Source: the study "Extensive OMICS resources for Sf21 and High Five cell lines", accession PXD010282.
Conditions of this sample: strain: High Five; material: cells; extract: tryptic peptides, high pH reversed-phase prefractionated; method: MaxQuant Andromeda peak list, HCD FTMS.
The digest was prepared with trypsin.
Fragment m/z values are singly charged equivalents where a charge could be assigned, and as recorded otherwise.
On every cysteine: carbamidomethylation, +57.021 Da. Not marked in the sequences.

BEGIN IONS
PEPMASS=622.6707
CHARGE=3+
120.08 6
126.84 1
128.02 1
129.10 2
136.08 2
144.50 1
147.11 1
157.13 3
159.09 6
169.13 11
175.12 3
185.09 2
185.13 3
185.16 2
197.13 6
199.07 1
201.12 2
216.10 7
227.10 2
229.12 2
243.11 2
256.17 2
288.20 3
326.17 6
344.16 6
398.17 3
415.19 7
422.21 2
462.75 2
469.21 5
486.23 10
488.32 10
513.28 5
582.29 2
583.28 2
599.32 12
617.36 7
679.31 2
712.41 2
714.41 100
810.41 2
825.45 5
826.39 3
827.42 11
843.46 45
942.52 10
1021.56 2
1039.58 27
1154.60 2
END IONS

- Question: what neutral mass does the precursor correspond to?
  In daltons, 1864.990, from (m/z − 1.00728) × 3.

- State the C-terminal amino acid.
  Arginine [R].

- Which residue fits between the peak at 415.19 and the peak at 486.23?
  A residue mass of 71.04, that of alanine (A), matches the observed gap of 71.04.

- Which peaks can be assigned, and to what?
  y1+ +R = 175.12, y2+ +L = 288.20, y4+ +TV = 488.32, y5+ +E = 617.36, y6+ +P = 714.41, y7+ +E = 843.46, y8+ +V = 942.52, y9+ +P = 1039.58, y10+ +D = 1154.60, b2+ +TN = 216.10, b3+ +Q = 344.16, b4+ +A = 415.19, b5+ +A = 486.23, b6+ +I = 599.32, b7+ +I = 712.41, b8+ +D = 827.42, y7-H2O+ = 825.45, y9-H2O+ = 1021.56, b2-NH3+ = 199.07, b4-NH3+ = 398.17, b5-NH3+ = 469.21, b6-NH3+ = 582.29, b8-NH3+ = 810.41, int AI-CO = 157.13, int PV-CO = 169.13, int AI = 185.13, int PV = 197.13, int TV = 201.12, int EP = 227.10, int ID = 229.12, int NQ = 243.11, int AAI = 256.17, int IDP = 326.17

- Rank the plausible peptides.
  TNQAAIIDPVEPETVLR 99%